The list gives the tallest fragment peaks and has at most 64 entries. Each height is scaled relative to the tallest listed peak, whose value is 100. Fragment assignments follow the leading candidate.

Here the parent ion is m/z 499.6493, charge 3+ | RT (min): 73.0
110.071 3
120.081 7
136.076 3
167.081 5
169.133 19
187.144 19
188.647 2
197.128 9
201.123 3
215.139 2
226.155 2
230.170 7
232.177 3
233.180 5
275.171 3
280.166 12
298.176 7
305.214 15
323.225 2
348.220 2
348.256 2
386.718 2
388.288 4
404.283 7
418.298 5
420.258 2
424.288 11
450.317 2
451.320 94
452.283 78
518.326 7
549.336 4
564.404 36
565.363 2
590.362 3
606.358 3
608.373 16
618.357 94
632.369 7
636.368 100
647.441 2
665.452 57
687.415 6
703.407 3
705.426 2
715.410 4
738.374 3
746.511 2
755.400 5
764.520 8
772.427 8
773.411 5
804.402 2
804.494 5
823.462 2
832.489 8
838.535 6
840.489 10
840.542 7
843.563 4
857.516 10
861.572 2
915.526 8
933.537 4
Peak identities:
b3 636.368
b3-H2O 618.357
y1 451.320
b1 452.283
y3 665.452
y2 564.404
PV-CO internal 169.133
TI-CO internal 187.144
a3 608.373
tag ion 305.214
PVT-H2O internal 280.166
a1 424.288
PV internal 197.128
b5 832.489
b6-H2O 915.526
y4 764.520
imm(F) 120.081
PVT internal 298.176
a5 804.494
b2 549.336
b4-H2O 715.410
y5-H2O 843.563
b6 933.537
VT internal 201.123
y5 861.572
y3-H2O 647.441
y4-H2O 746.511
TI internal 215.139
Match: [TMTpro]-FPSPVTIK[TMTpro] [99%]
Chemical formula: C59[13C]14H119N11[15N]4O17 | Theoretical neutral mass: 1495.9259 Da | Mass error: +0.1 ppm | Backbone bonds with an ion: 7 of 7 | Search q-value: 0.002 | Protein match: Voltage-dependent calcium channel subunit alpha-2/delta-1 (Cacna2d1, P54290) | Neutral mass: 1495.926 Da | Order not fixed by the main ion series: none

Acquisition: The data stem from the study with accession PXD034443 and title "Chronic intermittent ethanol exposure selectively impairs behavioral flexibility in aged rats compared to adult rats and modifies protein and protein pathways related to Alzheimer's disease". Sample organism: Rattus norvegicus. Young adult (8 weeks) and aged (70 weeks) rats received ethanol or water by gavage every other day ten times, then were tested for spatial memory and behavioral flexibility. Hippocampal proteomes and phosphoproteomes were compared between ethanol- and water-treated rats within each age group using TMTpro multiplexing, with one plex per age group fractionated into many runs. Experimental condition: material: hippocampus; time: aged (70 weeks old at start); tmt mix: ethanol gavage and water gavage rats; fraction: 20. Digestion protease: trypsin. Data acquired on Q Exactive HF.